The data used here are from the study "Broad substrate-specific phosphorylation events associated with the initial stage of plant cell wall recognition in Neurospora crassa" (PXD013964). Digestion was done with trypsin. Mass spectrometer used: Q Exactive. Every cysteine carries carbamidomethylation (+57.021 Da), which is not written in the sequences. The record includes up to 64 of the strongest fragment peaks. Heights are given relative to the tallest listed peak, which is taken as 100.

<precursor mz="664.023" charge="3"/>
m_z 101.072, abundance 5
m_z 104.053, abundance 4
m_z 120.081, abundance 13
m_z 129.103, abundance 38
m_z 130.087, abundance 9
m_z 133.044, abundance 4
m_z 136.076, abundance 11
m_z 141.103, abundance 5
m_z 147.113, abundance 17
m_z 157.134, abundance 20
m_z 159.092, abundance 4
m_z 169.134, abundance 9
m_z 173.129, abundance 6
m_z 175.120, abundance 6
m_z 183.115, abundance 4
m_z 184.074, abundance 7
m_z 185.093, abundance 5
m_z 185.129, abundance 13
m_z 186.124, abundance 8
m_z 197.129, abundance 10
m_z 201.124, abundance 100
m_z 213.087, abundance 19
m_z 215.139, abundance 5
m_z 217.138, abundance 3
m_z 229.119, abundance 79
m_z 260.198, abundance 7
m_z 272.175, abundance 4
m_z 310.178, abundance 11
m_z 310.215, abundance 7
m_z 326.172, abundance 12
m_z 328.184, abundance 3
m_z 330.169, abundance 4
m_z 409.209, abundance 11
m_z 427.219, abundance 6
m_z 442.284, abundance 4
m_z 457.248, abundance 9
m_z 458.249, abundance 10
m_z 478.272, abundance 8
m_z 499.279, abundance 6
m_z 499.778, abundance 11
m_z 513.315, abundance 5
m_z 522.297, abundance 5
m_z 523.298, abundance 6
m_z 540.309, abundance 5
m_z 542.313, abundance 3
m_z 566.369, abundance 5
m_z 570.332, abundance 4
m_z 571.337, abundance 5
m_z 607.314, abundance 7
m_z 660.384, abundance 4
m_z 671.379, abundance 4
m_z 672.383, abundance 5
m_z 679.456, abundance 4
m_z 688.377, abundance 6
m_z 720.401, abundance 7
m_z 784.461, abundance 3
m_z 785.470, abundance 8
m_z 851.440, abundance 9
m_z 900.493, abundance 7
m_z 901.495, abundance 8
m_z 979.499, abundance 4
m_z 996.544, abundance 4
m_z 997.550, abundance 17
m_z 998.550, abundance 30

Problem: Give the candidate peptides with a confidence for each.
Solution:
#1 IAGKPVICATQMLESMIK [0.99]

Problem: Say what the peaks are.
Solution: 129.103 [y1-18], 157.134 [a2], 147.113 [y1], 185.129 [b2], 130.087 [y1-17], 851.440 [y7], 478.272 [y4], 720.401 [y6], 607.314 [y5], 260.198 [y2], 101.072 [Q immonium], 566.369 [b6], 133.044 [C(cam) immonium], 104.053 [M immonium], 679.456 [b7], 979.499 [y8]

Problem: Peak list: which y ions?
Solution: y1, y2, y4, y5, y6, y7 and y8.

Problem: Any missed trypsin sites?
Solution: Zero.